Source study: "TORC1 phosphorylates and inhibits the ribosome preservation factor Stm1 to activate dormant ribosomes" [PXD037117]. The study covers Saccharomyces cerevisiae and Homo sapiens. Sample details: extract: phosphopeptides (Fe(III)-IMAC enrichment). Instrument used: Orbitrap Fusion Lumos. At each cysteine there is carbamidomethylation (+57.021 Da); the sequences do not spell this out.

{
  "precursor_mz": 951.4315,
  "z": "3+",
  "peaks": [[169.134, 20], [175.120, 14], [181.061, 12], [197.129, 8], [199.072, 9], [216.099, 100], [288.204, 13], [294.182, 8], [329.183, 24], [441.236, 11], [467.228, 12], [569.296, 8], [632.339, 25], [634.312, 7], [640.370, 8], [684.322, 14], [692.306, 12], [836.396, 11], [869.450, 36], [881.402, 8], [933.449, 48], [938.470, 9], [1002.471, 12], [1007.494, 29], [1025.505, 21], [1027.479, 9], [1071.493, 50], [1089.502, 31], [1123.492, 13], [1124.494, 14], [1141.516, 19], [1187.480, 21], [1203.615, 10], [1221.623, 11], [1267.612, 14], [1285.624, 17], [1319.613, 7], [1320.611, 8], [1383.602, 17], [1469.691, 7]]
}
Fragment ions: no assignments
Proposed sequence: no peptide assigned